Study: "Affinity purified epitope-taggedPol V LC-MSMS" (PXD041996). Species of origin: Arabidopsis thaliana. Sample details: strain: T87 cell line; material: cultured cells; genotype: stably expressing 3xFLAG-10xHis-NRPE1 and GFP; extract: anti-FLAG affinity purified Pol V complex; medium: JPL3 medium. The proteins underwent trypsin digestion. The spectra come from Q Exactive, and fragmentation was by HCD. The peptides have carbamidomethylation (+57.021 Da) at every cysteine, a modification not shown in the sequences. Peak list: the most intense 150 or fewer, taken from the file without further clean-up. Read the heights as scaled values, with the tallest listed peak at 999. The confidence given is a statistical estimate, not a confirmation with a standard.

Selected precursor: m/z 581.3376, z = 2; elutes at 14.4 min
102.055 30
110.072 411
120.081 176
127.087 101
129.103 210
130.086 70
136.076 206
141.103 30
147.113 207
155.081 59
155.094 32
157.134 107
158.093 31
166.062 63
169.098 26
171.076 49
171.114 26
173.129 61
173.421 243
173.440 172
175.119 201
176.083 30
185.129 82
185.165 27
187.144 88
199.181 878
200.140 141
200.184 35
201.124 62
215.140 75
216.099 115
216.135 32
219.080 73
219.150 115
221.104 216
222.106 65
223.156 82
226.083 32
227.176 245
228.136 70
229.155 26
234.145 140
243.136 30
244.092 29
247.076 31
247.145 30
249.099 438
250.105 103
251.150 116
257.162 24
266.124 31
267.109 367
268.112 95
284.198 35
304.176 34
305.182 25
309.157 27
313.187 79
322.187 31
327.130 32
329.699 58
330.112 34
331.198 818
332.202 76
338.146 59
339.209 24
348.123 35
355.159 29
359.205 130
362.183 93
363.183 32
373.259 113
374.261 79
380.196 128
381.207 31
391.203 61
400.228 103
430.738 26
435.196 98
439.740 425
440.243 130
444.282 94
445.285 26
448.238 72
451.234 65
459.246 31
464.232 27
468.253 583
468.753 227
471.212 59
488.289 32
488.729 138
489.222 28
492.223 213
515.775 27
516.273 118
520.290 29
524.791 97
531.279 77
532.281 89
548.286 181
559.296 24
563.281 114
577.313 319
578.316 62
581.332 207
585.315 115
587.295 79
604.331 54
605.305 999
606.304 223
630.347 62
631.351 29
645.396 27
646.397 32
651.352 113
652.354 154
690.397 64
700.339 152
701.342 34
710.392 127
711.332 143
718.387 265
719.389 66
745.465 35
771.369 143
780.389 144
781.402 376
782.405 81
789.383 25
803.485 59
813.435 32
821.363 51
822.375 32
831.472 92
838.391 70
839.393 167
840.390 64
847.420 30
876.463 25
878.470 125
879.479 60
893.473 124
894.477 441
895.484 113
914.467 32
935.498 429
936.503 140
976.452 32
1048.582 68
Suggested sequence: LLGPAEHIPSK (prob. 99%)
Modified residues: none
Intensity explained: 40%
Bond coverage: 8 of 10
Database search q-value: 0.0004
Labelled peaks: 147.11 y1 +K | 234.15 y2 +S | 331.20 y3 +P | 444.28 y4 +I | 710.39 y6 +EH | 878.47 y8 +PA | 439.74 y8 2+ | 935.50 y9 +G | 468.25 y9 2+ | 1048.58 y10 +L | 524.79 y10 2+ | 227.18 b2 +LL | 284.20 b3 +G | 718.39 b7 | 831.47 b8 +I | 129.10 y1-H2O | 130.09 y1-NH3 | 216.14 y2-H2O | 313.19 y3-H2O | 430.74 y8-H2O 2+ | 459.25 y9-H2O 2+ | 516.27 y10-NH3 2+ | 199.18 a2 | 690.40 a7 | 581.33 precursor 2+ | 338.15 AEH internal | 355.16 GPAE internal | 362.18 EHI-H2O internal | 380.20 EHI internal | 435.20 PAEH internal | 548.29 PAEHI internal | 102.06 imm(E) | 110.07 imm(H) | 200.18 a2 isotope | 332.20 y3 isotope | 440.24 y8 2+ isotope | 445.29 y4 isotope | 468.75 y9 2+ isotope | 719.39 b7 isotope | 879.48 y8 isotope | 936.50 y9 isotope